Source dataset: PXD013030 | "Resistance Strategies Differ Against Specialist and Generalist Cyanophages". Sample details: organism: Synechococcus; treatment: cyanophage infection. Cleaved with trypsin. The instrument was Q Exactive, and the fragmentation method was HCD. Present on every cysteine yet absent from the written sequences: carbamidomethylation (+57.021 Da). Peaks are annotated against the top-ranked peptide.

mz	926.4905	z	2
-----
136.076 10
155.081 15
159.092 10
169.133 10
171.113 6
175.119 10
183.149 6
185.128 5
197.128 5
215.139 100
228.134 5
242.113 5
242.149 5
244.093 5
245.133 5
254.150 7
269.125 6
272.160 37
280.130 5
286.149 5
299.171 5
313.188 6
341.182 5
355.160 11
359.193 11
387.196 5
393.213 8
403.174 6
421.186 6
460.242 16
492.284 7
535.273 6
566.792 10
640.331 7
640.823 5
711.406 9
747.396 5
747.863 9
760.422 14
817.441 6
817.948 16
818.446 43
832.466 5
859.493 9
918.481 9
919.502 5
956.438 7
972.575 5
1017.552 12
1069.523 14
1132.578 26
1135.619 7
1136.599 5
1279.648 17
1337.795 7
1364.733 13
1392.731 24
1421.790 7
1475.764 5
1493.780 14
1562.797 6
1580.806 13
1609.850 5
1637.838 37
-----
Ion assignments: 155.081 (internal-GP), 171.113 (internal-GL), 197.128 (y2-H2O), 215.139 (y2), 242.113 (internal-SGP), 242.149 (internal-AGL), 254.150 (y3-H2O), 269.125 (b2-NH3), 272.160 (y3), 286.149 (b2), 341.182 (y4-H2O), 359.193 (y4), 460.242 (y5), 566.792 (b10 2+), 640.331 (b11 2+), 747.396 (b13 2+), 918.481 (b8), 1017.552 (b9), 1132.578 (b10), 1279.648 (b11), 1364.733 (a12), 1392.731 (b12), 1475.764 (b13-H2O), 1493.780 (b13), 1562.797 (b14-H2O), 1580.806 (b14), 1637.838 (b15)
Likeliest peptide: ERPFFAGLVDFITSGPV
Conf.: 99%
Molecular formula: C88H130N20O24
Monoisotopic mass: 1850.9567 Da
Precursor mass error: +5.3 ppm
Cleavages seen: 9 of 16
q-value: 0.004